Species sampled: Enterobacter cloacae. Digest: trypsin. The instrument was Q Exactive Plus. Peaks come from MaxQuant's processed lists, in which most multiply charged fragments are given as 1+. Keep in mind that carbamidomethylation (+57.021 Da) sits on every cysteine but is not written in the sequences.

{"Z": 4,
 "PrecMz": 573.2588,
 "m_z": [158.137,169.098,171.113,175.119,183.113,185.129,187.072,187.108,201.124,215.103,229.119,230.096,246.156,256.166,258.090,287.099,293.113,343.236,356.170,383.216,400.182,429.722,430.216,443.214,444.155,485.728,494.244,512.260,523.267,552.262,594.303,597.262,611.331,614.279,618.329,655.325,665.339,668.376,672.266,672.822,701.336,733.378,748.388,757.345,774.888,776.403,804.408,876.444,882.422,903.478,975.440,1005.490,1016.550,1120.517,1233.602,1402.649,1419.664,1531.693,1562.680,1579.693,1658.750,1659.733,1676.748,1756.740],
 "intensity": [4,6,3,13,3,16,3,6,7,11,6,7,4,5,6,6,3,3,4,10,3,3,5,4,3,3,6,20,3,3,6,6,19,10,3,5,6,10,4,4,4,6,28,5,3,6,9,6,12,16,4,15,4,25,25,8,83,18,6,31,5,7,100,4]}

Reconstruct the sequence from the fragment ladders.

The precursor sits at m/z 573.2588 with charge 4+, so the neutral mass is 2289.006 Da.

From the C-terminus, the y series, with water plus one proton (19.018) as its origin:
y1 175.119: +156.101 = R
y2 246.156: +71.037 = A
y3 383.216: +137.060 = H
y4 512.260: +129.044 = E
y5 611.331: +99.071 = V
y6 748.388: +137.057 = H
y7 876.444: +128.056 = Q
y8 1005.490: +129.046 = E
y9 1120.517: +115.027 = D
y10 1233.602: +113.085 = L/I
y? 1419.664: +186.062 = a gap, perhaps W, or A + D, or E + G
y? 1579.693: +160.029 = C(+57.02)
y? 1676.748: +97.055 = P
Gap from the last y ion to MH+: 613.27 = a stretch of undetermined residues

From a start of one proton (1.007), the b ions read from the N-terminal end:
b2 215.103: +214.096 = a gap, perhaps D + V
b4 443.214: +228.111 = a gap, perhaps D + L/I, or E + V, or M + P
b6 614.279: +171.065 = a gap, perhaps G + N

Together the steps give [214.096][228.111][171.065]PC[186.062]LDEQHVEHAR, with each open stretch written as its mass. Read L as L or I.

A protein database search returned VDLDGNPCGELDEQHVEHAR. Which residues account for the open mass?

- VD: calculated 214.095, observed 214.096
- LD: calculated 228.111, observed 228.111
- GN: calculated 171.064, observed 171.065
- GE: calculated 186.064, observed 186.062
The peptide's calculated mass is 2289.008 Da.

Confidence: 99%
Matched peaks:
175.119,y1
187.072,internal GE
187.108,a2
201.124,internal DL-CO
215.103,b2
229.119,internal DL
230.096,internal PC-CO
246.156,y2
258.090,internal PC
287.099,internal DGN
383.216,y3
400.182,internal LDGN
429.722,y7-H2O++
430.216,y7-NH3++
443.214,b4
444.155,internal PCGE
494.244,y4-H2O
512.260,y4
594.303,y5-NH3
611.331,y5
614.279,b6
672.266,internal PCGELD
672.822,y11-H2O++
701.336,y12-H2O++
748.388,y6
876.444,y7
1005.490,y8
1120.517,y9
1233.602,y10
1402.649,y12-NH3
1419.664,y12
1562.680,y13-NH3
1579.693,y13
1658.750,y14-H2O
1659.733,y14-NH3
1676.748,y14